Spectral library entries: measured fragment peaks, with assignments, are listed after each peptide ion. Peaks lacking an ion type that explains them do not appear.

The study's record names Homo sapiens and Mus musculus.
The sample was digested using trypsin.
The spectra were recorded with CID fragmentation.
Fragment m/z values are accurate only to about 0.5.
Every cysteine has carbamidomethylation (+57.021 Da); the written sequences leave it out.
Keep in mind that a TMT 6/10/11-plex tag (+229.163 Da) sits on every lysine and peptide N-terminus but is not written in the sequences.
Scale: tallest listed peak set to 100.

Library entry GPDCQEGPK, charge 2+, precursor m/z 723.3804
> 473.0=10 y2
> 499.2=100 b3
> 530.3=65 y3
> 641.1=9 b4-H2O
> 659.3=9 b4 or y4
> 714.5=95 p-H2O 2+
> 916.3=51 b6
> 929.3=9 y6-H2O
> 947.4=78 y6
> 948.5=12 y6 M+1
> 1159.4=11 y8
ID confidence: strong

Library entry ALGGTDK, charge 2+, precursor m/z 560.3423
> 301.1=34 b1
> 376.2=100 y1
> 377.2=13 y1 M+1
> 386.2=9 a2
> 414.1=31 b2
> 471.2=12 b3
> 528.2=19 b4
> 529.3=7 b4 M+1
> 551.4=96 p-H2O 2+
> 649.3=12 y4
> 706.3=35 y5
> 707.5=10 y5 M+1
> 744.3=94 b6
ID confidence: very strong

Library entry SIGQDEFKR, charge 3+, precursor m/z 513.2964
> 175.0=4 y1
> 317.1=3 b1
> 340.2=20 y3 2+
> 395.8=14 y4-H2O 2+
> 404.7=100 y4 2+
> 487.2=4 b3
> 507.3=12 p-H2O 3+
> 611.3=3 y8 2+
> 615.2=4 b4
> 662.3=3 y3-NH3
> 682.7=26 b8 2+
> 730.3=46 b5
> 731.3=9 b5 M+1
> 859.3=6 b6
> 860.5=2 b6 M+1
ID confidence: very strong